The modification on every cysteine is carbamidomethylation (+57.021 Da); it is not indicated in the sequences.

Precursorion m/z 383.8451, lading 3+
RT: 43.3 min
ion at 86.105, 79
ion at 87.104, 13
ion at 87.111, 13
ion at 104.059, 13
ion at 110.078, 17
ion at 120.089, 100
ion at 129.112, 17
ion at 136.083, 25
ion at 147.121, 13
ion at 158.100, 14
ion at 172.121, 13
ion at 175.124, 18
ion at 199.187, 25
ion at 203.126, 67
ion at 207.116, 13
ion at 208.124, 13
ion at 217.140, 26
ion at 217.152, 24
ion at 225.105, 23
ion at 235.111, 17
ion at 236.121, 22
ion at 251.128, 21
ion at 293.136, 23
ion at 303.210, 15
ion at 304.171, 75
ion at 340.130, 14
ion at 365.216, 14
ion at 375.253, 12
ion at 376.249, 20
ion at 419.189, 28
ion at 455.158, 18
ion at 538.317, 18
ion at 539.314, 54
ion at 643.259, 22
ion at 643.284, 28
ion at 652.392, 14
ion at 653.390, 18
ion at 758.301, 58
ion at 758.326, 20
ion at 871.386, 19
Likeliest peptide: FMIDSHDER
Reliability: 90%
Alternatives: none close
Molecular formula: C48H72N14O17S
Calculated mass: 1148.4921 Da
Backbone bonds with an ion: 4 of 8
Measured neutral mass: 1148.513 Da
Residues the ladder does not order: F1-M2, S5-H6, D7-R9
Annotation:
imm R 129.112
y3 419.189
y5 643.284
y6 758.301
y7 871.386

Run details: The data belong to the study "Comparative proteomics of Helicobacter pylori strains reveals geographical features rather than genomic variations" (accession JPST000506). Recorded for this sample: organism: Helicobacter pylori. The protein sample was treated with trypsin for digestion.